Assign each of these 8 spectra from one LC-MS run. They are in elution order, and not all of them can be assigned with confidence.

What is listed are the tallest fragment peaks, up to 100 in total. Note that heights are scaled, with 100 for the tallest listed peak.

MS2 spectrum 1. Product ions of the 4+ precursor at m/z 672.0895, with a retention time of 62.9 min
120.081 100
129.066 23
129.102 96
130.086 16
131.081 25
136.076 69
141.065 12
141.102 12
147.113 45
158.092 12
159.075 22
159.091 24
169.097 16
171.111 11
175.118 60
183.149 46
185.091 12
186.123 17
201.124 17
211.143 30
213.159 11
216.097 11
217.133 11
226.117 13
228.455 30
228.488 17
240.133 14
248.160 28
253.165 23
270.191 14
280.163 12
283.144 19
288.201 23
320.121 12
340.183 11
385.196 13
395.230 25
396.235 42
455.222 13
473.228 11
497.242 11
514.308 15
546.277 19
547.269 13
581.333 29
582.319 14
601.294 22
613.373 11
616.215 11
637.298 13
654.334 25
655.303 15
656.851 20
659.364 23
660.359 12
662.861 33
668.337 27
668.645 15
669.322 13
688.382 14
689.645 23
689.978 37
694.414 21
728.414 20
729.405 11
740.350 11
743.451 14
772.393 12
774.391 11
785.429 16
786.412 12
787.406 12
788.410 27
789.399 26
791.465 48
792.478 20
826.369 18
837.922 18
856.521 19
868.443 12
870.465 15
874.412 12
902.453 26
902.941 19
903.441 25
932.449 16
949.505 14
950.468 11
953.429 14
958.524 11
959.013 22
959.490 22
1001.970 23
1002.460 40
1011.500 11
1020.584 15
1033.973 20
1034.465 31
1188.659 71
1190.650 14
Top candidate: GTGKEQAPLEMSMHPAASAPLSVFTK
Certainty: 99%
Assignments: Imm-F 120.081; y1-18 129.102; y1-17 130.086; a2 131.081; b2-18 141.065; y1 147.113; b2 159.075; b3 216.097; internal PAA 240.133; y2 248.160; b8(2+) 385.196; y3 395.230; y7(2+) 396.235; b5-18 455.222; b5 473.228; y5 581.333; b6 601.294; b7-17 655.303; y6 694.414; b14-18(2+) 740.350; y15(2+) 772.393; y7 791.465; y16(2+) 837.922; y17(2+) 902.453; y18-17(2+) 950.468; b10 1011.500; y10 1020.584; y12 1188.659

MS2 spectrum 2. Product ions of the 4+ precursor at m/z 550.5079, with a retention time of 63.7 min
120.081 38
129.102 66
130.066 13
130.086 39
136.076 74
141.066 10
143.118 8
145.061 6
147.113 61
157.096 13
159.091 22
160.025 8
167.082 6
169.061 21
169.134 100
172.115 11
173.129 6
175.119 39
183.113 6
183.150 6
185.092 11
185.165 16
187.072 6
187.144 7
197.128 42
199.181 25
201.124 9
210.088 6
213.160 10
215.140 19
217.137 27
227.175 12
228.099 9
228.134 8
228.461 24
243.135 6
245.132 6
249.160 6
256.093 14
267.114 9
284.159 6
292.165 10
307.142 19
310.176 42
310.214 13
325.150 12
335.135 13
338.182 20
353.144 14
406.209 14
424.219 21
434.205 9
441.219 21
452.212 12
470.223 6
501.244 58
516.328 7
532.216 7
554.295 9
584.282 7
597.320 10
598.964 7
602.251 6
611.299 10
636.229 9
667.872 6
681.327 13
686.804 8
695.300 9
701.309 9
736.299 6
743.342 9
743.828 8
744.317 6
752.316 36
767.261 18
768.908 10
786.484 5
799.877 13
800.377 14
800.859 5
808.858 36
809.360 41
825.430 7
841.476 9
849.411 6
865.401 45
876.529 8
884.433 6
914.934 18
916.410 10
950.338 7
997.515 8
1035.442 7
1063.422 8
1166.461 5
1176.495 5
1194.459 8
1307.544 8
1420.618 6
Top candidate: EGSPVLLNCLMYKM[Oxidation]CYYR
Certainty: 55%
Alternatives: EGSPVLLNCLM[Oxidation]YKMCYYR, probability 40%
Assignments for the first candidate: Imm-Y 136.076; b2-18 169.061; y1 175.119; b2 187.072; b3-18 256.093; internal SPV 284.159; internal PVL 310.214; y2 338.182; b4-18 353.144; b5-18 452.212; b5 470.223; y3 501.244; y10(2+) 695.300; y11(2+) 752.316; y12(2+) 808.858; y12(2+)+i 809.360; y13(2+) 865.401; y14(2+) 914.934

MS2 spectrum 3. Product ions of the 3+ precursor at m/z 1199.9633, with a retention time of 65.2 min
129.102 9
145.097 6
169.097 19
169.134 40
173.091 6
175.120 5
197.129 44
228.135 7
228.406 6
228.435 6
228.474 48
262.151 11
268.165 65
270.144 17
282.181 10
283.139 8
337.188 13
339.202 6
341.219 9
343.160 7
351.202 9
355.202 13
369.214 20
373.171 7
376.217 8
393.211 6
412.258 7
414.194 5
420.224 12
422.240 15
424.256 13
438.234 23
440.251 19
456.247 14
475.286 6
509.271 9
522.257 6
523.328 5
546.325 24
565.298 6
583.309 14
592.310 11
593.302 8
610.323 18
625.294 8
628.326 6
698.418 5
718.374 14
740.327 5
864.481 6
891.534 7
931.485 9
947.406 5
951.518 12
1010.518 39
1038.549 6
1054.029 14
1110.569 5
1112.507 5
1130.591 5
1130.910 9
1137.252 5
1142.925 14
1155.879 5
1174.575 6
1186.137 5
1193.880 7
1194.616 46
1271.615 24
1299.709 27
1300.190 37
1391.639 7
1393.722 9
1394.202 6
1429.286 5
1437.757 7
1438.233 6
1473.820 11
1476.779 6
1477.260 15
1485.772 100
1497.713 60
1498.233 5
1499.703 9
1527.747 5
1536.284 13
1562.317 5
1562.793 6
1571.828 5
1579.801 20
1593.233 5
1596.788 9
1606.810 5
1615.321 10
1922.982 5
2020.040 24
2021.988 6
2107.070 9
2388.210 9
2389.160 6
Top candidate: TAPVASTPSSTPIPALSPPTKVPEPNENVGDAVQTK
Certainty: 99%
Assignments: y1-18 129.102; a2 145.097; internal AP 169.097; internal PV-28 169.134; b2 173.091; internal PV 197.129; internal VQ 228.135; internal APV 268.165; b3 270.144; internal IPA 282.181; internal APVA 339.202; a4 341.219; internal ENV 343.160; b4-18 351.202; b4 369.214; internal STPS 373.171; y3 376.217; internal DAVQ 414.194; b5-18 422.240; internal PPTK 424.256; b5 440.251; internal PVAST 456.247; y4 475.286; b6-18 509.271; y10-17(2+) 522.257; y5 546.325; internal PSSTPI 583.309; b7-18 610.323; b7 628.326; y7 718.374; y9 931.485; y19(2+) 1010.518; y20(2+) 1054.029; y21(2+) 1110.569; y11 1174.575; y23(2+) 1194.616; y12 1271.615; y25(2+) 1299.709; y27(2+) 1393.722; b16-18 1473.820; y29-18(2+) 1476.779; y29-17(2+) 1477.260; y29(2+) 1485.772; y14 1497.713; y30(2+) 1536.284; b32(2+) 1562.317; y31(2+) 1579.801; y15 1596.788; y32-17(2+) 1606.810; y32(2+) 1615.321; y18 1922.982; y19 2020.040; y20 2107.070; y23 2388.210

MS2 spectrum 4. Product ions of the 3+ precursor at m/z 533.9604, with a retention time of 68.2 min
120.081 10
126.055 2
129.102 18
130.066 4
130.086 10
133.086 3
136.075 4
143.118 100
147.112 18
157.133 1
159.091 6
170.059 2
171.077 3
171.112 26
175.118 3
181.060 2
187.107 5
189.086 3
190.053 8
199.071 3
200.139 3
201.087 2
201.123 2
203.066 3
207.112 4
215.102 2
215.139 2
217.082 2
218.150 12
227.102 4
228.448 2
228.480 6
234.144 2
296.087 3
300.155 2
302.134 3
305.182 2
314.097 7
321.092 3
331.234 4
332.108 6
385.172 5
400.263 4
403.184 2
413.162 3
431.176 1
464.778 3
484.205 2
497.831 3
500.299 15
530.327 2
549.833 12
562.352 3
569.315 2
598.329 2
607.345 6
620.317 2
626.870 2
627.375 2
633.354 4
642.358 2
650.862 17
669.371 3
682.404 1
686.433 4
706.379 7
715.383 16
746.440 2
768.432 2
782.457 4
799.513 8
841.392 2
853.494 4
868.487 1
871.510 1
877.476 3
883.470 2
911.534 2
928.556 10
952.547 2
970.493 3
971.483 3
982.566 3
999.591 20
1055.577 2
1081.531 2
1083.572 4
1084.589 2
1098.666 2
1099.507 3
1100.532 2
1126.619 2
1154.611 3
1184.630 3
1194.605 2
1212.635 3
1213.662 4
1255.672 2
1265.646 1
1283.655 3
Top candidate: GLESDVAELRAQLAK
Certainty: 99%
Assignments: y1-18 129.102; y1-17 130.086; a2 143.118; y1 147.112; b2 171.112; internal DV-28 187.107; internal ES-28 189.086; internal ES-18 199.071; y2-18 200.139; internal AE 201.087; y2-17 201.123; internal SD 203.066; internal DV 215.102; internal ES 217.082; y2 218.150; b3 300.155; internal SDV 302.134; internal ESD-18 314.097; y3 331.234; internal ESD 332.108; y7(2+) 400.263; internal ESDV 431.176; y8(2+) 464.778; b5-18 484.205; y9(2+) 500.299; y5 530.327; y10(2+) 549.833; y11(2+) 607.345; y12(2+) 650.862; y6 686.433; y13-18(2+) 706.379; y13(2+) 715.383; y7 799.513; y8-17 911.534; y8 928.556; y9-17 982.566; y9 999.591; y10 1098.666

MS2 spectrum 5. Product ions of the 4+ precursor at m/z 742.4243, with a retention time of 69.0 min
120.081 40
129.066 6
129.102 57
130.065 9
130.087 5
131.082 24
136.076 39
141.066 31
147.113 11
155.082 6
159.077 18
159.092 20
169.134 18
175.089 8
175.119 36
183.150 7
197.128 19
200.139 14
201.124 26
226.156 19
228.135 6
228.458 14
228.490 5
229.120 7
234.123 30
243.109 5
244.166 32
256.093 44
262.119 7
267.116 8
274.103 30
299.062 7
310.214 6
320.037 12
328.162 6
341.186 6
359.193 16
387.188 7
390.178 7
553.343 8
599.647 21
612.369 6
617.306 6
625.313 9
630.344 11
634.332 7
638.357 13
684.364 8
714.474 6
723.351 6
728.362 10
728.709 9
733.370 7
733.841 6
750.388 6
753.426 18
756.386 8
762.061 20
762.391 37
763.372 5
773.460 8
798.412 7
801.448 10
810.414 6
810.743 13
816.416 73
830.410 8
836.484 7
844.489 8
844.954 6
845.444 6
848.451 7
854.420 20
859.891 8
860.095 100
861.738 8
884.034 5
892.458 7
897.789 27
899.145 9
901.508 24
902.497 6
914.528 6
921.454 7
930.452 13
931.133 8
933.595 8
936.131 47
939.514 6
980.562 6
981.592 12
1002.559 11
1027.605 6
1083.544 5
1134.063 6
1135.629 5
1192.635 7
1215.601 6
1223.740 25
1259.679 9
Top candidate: NFQNIYPKPVTEIAKPVILNTTQIPK
Certainty: 90%
Assignments: Imm-F 120.081; y1-18 129.102; y1-17 130.087; Imm-Y 136.076; y1 147.113; y2-18 226.156; a2 234.123; y2 244.166; b2 262.119; b3 390.178; y11(2+) 612.369; b5 617.306; y7 801.448; y8 914.528; y18(2+) 981.592; y11 1223.740

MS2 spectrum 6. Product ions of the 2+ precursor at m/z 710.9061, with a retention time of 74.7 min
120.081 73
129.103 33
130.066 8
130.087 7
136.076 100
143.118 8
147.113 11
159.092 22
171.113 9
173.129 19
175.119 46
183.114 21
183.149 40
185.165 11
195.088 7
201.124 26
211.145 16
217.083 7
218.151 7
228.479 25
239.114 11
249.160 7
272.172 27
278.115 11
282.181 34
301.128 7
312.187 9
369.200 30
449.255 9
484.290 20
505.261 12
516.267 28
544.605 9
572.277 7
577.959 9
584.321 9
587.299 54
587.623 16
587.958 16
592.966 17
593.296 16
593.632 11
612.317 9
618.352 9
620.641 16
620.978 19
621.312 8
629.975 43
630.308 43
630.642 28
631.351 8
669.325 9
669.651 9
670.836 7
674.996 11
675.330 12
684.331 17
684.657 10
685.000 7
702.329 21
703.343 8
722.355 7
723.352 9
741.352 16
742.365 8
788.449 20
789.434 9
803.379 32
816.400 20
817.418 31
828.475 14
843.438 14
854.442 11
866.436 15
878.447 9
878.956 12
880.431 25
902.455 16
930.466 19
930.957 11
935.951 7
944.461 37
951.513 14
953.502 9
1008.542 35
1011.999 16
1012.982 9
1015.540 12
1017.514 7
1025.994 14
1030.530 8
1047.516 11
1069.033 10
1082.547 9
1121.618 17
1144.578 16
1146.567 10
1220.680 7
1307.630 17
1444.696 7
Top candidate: VTVLGYGLLTADAK
Certainty: 99%
Assignments: y1-18 129.103; y1-17 130.087; Imm-Y 136.076; y1 147.113; a2 173.129; b2-18 183.114; b2 201.124; y2 218.151; b3-18 282.181; y5 505.261; y6 618.352; y8 788.449; y9 951.513; y10 1008.542; y11 1121.618; y12 1220.680
Looks chimeric with: LRVDFADTEHRYQQQYLQPLPLTHYELVTDAFGHR [z=6] - y1 175.119; y3 369.200; b4 484.290; y4 516.267; b5 631.351; y6 702.329; y7 803.379; b7 817.418; b9 1047.516; y10 1144.578; y11 1307.630; y12 1444.696

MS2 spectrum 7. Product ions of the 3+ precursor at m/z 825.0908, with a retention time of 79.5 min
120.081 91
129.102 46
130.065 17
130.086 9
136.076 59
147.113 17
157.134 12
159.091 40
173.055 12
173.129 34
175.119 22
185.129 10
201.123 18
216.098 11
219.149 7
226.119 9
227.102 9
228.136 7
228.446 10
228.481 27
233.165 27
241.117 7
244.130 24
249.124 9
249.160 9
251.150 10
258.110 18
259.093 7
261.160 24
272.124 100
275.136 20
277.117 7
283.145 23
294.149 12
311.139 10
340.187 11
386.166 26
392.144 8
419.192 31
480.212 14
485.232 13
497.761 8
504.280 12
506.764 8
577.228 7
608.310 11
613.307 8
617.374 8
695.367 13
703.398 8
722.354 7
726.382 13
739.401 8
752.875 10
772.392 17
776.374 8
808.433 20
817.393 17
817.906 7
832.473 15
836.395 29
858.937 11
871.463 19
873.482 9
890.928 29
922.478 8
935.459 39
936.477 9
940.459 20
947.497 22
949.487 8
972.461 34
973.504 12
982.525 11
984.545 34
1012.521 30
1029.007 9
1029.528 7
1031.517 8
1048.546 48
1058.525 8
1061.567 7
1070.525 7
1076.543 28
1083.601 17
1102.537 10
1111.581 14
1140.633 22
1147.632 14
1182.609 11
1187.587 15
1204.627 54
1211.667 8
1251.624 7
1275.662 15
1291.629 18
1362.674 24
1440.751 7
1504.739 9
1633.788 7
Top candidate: RPLGDSLSWVASQEDTNCILLR
Certainty: 90%
Assignments: Imm-W 159.091; y1 175.119; b9-18(2+) 497.761; b9(2+) 506.764; b6-18 608.310; y5 617.374; y13-18(2+) 722.354; b7 739.401; b8-18 808.433; y7 832.473; y15-18(2+) 858.937; y8 947.497; b9 1012.521; y9-18 1058.525; y9 1076.543; b10 1111.581; b11 1182.609; y10-17 1187.587; b12-18 1251.624; y11 1291.629; y12 1362.674
Looks chimeric with: DGVFLYFEDNAGVIVNNKGEM[Oxidation]K [z=3] - y1 147.113; b2 173.055; b3 272.124; y2 294.149; b4 419.192; y4 480.212; y7 836.395; y8 935.459; y9 1048.546; y11 1204.627; y14 1504.739; y15 1633.788

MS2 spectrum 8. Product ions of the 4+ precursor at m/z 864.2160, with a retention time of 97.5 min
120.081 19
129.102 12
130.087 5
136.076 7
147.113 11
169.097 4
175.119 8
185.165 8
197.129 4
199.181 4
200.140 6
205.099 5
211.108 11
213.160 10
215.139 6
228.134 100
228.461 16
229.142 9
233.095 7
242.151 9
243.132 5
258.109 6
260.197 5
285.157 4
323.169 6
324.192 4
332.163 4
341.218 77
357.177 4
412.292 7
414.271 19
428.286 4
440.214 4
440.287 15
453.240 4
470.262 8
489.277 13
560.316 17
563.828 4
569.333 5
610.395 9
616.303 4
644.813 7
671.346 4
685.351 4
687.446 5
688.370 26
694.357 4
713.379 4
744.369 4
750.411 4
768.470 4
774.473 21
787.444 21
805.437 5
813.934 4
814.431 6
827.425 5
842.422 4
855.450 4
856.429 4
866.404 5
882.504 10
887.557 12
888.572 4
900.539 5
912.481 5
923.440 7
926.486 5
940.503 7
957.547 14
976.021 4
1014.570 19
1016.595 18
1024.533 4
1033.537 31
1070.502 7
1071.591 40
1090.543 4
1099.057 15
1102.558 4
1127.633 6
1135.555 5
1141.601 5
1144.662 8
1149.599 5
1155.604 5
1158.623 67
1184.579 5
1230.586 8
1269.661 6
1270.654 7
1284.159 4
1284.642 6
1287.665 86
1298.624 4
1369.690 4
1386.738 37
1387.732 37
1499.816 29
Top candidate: ELMQLEKELVERQPQVDMLQEISNSLLIK
Certainty: 99%
Assignments: y1-18 129.102; y1-17 130.087; y1 147.113; a2 215.139; b2 243.132; y2 260.197; y10-18(2+) 563.828; y6 687.446; b6 744.369; y7 774.473; b13(2+) 813.934; b13(2+)+i 814.431; b21(3+) 856.429; y8 887.557; b15(2+) 926.486; b16(2+) 976.021; y9 1016.595; b17-18(2+) 1024.533; b17(2+) 1033.537; b18-17(2+) 1090.543; b18(2+) 1099.057; y10-17 1127.633; y10 1144.662; b19(2+) 1155.604; b21(2+) 1284.159
Looks chimeric with: IIPPQPM[Oxidation]EGLGFLDALNSAPVPGIK [z=3] - y4 414.271; y6 610.395; y9 882.504; b11 1149.599

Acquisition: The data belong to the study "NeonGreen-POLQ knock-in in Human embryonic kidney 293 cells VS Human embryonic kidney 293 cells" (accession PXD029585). This sample is of Homo sapiens origin. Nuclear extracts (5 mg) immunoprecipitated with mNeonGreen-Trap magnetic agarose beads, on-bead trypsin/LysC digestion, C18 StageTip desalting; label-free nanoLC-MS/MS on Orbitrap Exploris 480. Recorded for this sample: strain: HEK-293T; material: nuclear extract; extract: mNeonGreen-Trap immunoprecipitation. The protease here was trypsin. How were the spectra acquired? On Orbitrap Exploris 480, using HCD.